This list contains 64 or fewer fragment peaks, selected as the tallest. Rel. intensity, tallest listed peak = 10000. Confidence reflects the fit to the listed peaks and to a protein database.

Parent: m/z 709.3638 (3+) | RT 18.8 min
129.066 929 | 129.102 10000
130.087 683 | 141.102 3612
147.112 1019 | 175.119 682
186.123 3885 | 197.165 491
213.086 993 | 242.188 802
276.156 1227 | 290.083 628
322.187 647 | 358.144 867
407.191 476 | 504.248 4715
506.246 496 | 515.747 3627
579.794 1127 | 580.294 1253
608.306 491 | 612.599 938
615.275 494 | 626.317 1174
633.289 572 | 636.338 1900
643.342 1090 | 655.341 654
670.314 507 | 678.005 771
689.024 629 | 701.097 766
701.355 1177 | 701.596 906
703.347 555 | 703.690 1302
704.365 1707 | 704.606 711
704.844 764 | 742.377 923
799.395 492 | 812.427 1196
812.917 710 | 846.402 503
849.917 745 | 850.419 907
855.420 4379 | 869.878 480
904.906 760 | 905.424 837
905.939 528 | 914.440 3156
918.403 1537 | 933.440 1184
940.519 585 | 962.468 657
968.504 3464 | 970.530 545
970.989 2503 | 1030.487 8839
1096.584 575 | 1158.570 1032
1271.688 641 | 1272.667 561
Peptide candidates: {"K[Carbamidomethyl]LETNPDIKPSNVEPMEK": "55%", "[Carbamidomethyl]-KLETNPDIKPSNVEPMEK": "35%"}
The doubt is over which residue is modified.
Protein's organism: Homo sapiens; Observed mass: 2125.070 Da
Annotation (first sequence): y1-H2O 129.102; y9 1030.487; y4 504.248; b7 855.420; y9^2+ 515.747; b2-H2O^2+ 141.102; b8 968.504; y16^2+ 914.440; y17^2+ 970.989; y11^2+ 636.338; precursor-NH3^3+ 703.690; y10^2+ 13C 580.294; y2 276.156; y8 933.440; b5-NH3 626.317; y10^2+ 579.794; b5 643.342; y10 1158.570; y1 147.112; PD internal 213.086; y13^2+ 742.377; y15^2+ 13C 850.419; EPM internal 358.144; y16-H2O^2+ 905.424; IK internal 242.188; y15^2+ 849.917; y1-NH3 130.087; y17-NH3^2+ 962.468; b9 1096.584; y5 633.289; y16-NH3^2+ 905.939; y7 846.402; y5-H2O 615.275; y14^2+ 799.395; y3 407.191

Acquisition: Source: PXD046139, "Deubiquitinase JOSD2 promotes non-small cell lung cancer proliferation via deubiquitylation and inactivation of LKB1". The analysed material came from Homo sapiens. The study asks how the deubiquitinase JOSD2 promotes non-small cell lung cancer growth, and it identifies LKB1 as a substrate whose kinase activity JOSD2 suppresses. Protein digestion was performed with trypsin. Spectra were acquired by HCD fragmentation; the instrument was Q Exactive Plus.